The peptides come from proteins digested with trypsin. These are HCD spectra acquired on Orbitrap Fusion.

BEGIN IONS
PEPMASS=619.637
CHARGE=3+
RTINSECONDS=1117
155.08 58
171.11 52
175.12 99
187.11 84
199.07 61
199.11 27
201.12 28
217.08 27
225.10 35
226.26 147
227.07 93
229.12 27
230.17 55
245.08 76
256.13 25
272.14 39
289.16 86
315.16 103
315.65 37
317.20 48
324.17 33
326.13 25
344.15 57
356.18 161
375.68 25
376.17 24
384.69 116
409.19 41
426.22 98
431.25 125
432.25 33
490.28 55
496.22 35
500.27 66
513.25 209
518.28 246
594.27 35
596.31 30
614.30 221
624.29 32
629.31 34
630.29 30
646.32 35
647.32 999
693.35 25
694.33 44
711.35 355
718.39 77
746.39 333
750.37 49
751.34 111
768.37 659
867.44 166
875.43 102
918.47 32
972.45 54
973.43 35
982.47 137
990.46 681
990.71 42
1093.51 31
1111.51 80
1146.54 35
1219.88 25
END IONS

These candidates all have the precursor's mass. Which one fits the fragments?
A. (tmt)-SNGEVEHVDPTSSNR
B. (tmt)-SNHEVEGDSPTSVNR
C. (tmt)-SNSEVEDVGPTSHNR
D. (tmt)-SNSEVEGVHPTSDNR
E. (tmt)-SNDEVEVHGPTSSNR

C: (tmt)-SNSEVEDVGPTSHNR. Matched ions (b and y): 7 for A, 6 for B, 20 for C, 10 for D and 5 for E.

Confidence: very high
Peak assignments:
y1: 175.12
y2: 289.16
y3: 426.22
y4: 513.25
y5: 614.30
y6: 711.35
y6++: 356.18
y7: 768.37
y7++: 384.69
y8: 867.44
y9: 982.47
y10: 1111.51
b1: 317.20
b2: 431.25
b3: 518.28
b4: 647.32
b5: 746.39
b6: 875.43
b7: 990.46
b9: 1146.54
y2-NH3: 272.14
y3-NH3: 409.19
y4-NH3: 496.22
y6-NH3: 694.33
y7-H2O: 750.37
y7-NH3: 751.34
y7-H2O++: 375.68
y10-H2O: 1093.51
b3-H2O: 500.27
b4-H2O: 629.31
b4-NH3: 630.29
b7-H2O: 972.45
b7-NH3: 973.43
a3: 490.28
a5: 718.39
GP internal: 155.08
PT-CO internal: 171.11
SE-H2O internal: 199.07
PT internal: 199.11
EV-CO internal: 201.12
SE internal: 217.08
SH internal: 225.10
ED-H2O internal: 227.07
EV internal: 229.12
ED internal: 245.08
GPT internal: 256.13
VED-H2O internal: 326.13
VED internal: 344.15
tag ion: 230.17